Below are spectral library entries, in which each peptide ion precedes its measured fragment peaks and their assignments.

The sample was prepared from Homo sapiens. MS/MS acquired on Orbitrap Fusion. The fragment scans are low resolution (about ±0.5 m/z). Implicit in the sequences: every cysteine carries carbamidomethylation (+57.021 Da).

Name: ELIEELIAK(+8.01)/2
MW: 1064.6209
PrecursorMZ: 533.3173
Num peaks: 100
110.08 9
120.10 100
121.06 16
129.11 10
130.13 17
137.08 28 y1-H2O
147.09 8
155.11 29 y1
157.09 12
159.04 57
160.07 11
170.03 23
175.07 15
185.10 13
187.08 19
197.09 35
198.19 8
199.23 25
207.01 13
208.13 11
215.13 78 a2
216.12 31
219.11 20
221.09 20
222.08 11
225.10 21 b2-H2O
226.14 45 y2
227.16 19
233.12 15
235.03 9
243.11 49 b2
244.16 27
249.04 20
250.05 13
253.05 9
255.13 19
259.05 17
261.13 7
270.06 19
271.11 14
272.16 20
277.06 12
278.09 7
288.06 9
310.09 9
316.12 11
323.10 8
332.10 7
338.15 13 b3-H2O
339.19 20 y3
340.22 8
341.16 18
342.16 11
346.06 7
354.11 7
356.19 9 b3
364.12 8
365.14 11
366.17 7
372.16 36
373.15 10
385.23 30
390.13 9
391.20 9
439.27 8
452.36 16 y4
453.24 9
467.33 9
485.21 24 b4
488.21 20
489.18 17
515.15 8
581.37 32 y5
582.33 8 y5 13C
601.31 16
602.31 19
603.32 21
604.29 12
613.25 7
692.36 17 y6-H2O
710.41 68 y6
711.43 24 y6 13C
713.27 7
716.36 9
717.27 11
731.26 22
732.34 8
750.31 32
751.32 17
816.47 13
823.50 33 y7
824.48 16 y7 13C
839.45 9
862.30 7
878.41 24
879.31 22
880.31 11
881.35 7
965.46 29
966.43 12
Conf.: 0.99

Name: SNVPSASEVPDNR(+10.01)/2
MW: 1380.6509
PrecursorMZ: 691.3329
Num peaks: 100
129.11 6
136.13 19
137.11 18
143.10 17
144.19 4
147.07 4
155.10 7
157.06 14
167.09 10 y1-H2O
171.08 6
173.15 5
174.11 5
175.16 5
181.15 4
185.08 31 y1
186.09 4
199.10 4
201.13 6
202.11 100 b2
203.08 7
216.10 6
217.05 4
227.19 4
238.13 10
249.13 14
256.07 10
258.10 5
273.16 4 a3
277.20 4
282.14 5 y2-NH3
286.15 4
292.10 6
293.10 6
298.28 6
299.16 42 y2
300.16 4
301.17 9 b3
322.25 8
325.19 5
332.27 8
343.19 5
347.32 4
405.22 5
406.35 6
424.24 5
436.16 4
454.21 5
472.25 8
493.22 8
510.33 5
511.27 39 y4
512.28 10 y4 13C
532.41 6
541.40 26 y10++
543.27 4
553.28 6
571.29 10
589.32 4
590.34 6
610.28 18 y5
611.28 6 y5 13C
626.25 4 b7-NH3
660.88 4
672.47 4
673.32 7
681.96 5
682.94 5
687.24 4
737.37 6
739.35 10 y6
783.29 5
800.45 6
801.43 5
810.65 6
826.35 22 y7
827.29 8 y7 13C
845.65 4
846.54 8
865.42 4
866.34 5
875.46 5
883.38 5
884.31 4
897.39 25 y8
898.37 10 y8 13C
930.44 5
931.38 6
966.36 4
984.44 34 y9
985.44 14 y9 13C
994.36 7
995.41 8
996.42 4
1063.49 7 y10-H2O
1064.43 5
1080.51 6
1081.46 99 y10
1082.43 57 y10 13C
1083.33 8
1146.50 7
Conf.: 0.99

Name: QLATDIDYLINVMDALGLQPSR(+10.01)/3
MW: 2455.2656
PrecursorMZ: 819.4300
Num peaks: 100
169.09 7
185.10 15 y1
186.13 9
187.15 20
197.08 6
201.15 7
214.11 12 a2
215.14 20
219.10 9
227.19 5
228.13 10
242.14 8 b2
247.08 6
286.17 20
287.18 7
296.15 6 b3-NH3
313.19 7 b3
314.04 5
318.09 11
319.13 5
341.18 7
351.18 12 y3-H2O
369.18 41 y3
370.15 6 y3 13C
379.11 5
385.24 6
401.17 5
415.22 5
416.19 7
433.25 12
434.20 8
443.17 6
460.45 10
480.23 8 y4-NH3
497.33 21 y4
498.26 8 y4 13C
505.22 6
512.19 7 b5-NH3
514.26 12
515.23 10
516.25 6
518.08 9
532.31 9
533.33 7
573.56 7
574.30 7
610.42 13 y5
611.40 5 y5 13C
625.31 5 b6-NH3
667.36 58 y6
668.37 21 y6 13C
672.20 6
680.47 6 b12++
739.34 7 b7-H2O
740.34 9 b7-NH3
757.36 12 b7
758.41 7 b7 13C
780.43 19 y7
781.36 10 y7 13C
851.51 25 y8
852.47 10 y8 13C
902.42 9 b8-H2O
903.41 10 b8-NH3
904.34 6 b8-NH3 13C
905.42 5
920.39 11 b8
921.46 8 b8 13C
922.46 5
946.43 6
966.48 27 y9
967.45 19 y9 13C
992.60 71
993.58 100
994.50 44
995.56 9
1015.36 9
1016.41 12 b9-NH3
1017.43 6 b9-NH3 13C
1033.45 14 b9
1034.47 15
1035.43 5
1097.50 34 y10
1098.48 29 y10 13C
1099.48 12
1105.63 18
1106.67 33
1107.63 19
1108.55 6
1156.68 7
1196.56 9 y11
1197.56 9
1204.73 9
1205.73 21
1206.68 11
1310.60 15 y12
1311.62 15 y12 13C
1352.75 9
1353.76 7
1423.76 10 y13
1424.69 8 y13 13C
Conf.: 0.99

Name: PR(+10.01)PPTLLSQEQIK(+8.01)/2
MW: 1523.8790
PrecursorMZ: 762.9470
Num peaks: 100
136.00 14
137.06 50 y1-H2O
147.10 9
155.05 44 y1
175.03 11
185.16 9
195.05 18
199.12 8
201.14 21
216.15 19
217.05 7
226.11 9
228.12 8
240.07 9
241.12 7
242.11 10
243.13 8
246.15 10 b2-H2O
249.15 7
250.22 8 y2-H2O
258.10 9
262.10 7
263.14 14
264.11 100 b2
268.18 32 y2
306.12 12
341.21 7
378.14 12 y3-H2O
379.11 15
386.14 8
393.34 7 b7++
396.24 10 y3
427.43 8 y7++
428.30 9
436.49 8
445.33 9
456.25 7
473.29 7
491.85 12
500.51 10
501.30 9
525.35 11 y4
556.40 8
565.36 52 b10++
568.22 8
574.07 23
606.29 8
609.32 9
615.52 12
620.44 7
628.48 8
629.57 58 b11++
631.59 23 y11++
636.34 7 y5-NH3
655.71 16
657.65 12
672.34 20 b6
686.08 15
714.40 11 y12++
718.01 12
729.44 7
740.36 15 y6
741.41 7 y6 13C
745.51 9
753.66 12
754.57 37
757.46 8 a7
785.50 36 b7
786.38 18 b7 13C
854.48 19 b8-H2O
866.38 8
872.49 11 b8
907.35 8
966.45 7 y8
972.55 14 a9
973.52 8
994.46 13
995.52 8
1000.55 26 b9
1001.56 10 b9 13C
1022.39 9
1101.64 21
1102.61 8
1128.54 7
1129.60 60 b10
1130.57 37 b10 13C
1146.53 7 y10-H2O
1153.37 10
1164.56 8 y10
1229.60 19 a11
1230.54 17
1257.63 59 b11
1258.59 34 b11 13C
1261.63 61 y11
1262.68 41 y11 13C
1310.65 11
1342.69 26 a12
1343.71 26
1370.65 18 b12
1371.70 14 b12 13C
Conf.: 0.99